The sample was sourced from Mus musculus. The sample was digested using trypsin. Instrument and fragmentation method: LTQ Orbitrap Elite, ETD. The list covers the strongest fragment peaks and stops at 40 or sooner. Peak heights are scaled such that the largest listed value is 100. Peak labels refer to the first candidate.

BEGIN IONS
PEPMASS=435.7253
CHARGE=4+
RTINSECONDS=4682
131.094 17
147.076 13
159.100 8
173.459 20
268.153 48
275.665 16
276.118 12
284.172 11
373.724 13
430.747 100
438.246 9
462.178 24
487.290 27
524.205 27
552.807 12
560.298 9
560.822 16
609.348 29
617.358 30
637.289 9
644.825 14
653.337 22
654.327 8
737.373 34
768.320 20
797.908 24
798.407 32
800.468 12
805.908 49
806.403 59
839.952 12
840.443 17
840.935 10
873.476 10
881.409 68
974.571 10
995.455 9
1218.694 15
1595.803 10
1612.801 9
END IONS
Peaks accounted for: {"z1+": 131.09, "c1+": 147.08, "z2+": 268.15, "z5++": 275.67, "c2+": 276.12, "y2+": 284.17, "z7++": 373.72, "z8++": 430.75, "y4+": 438.25, "z9++": 487.29, "c4+": 524.21, "z10++": 552.81, "z11++": 609.35, "c5+": 637.29, "c13++": 737.37, "c6+": 768.32, "z14++": 797.91, "z14++ isotope": 798.41, "c14++": 805.91, "c14++ isotope": 806.40, "c7+": 881.41, "z9+H+": 974.57, "c8+": 995.46, "z11+H+": 1218.69}
Likeliest peptide: EEM(ox)TLMLNVPKPGHK 0.99
Mods: oxidation on M3
Formula: C75H126N20O23S2
Mass error: -1.4 ppm
Explained intensity: 74%
Bond coverage: 10 of 14
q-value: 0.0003
Organism: Mus musculus
Observed mass: 1738.872 Da
Order not fixed by the main ion series: M3-T4, V9-P10, K11-G13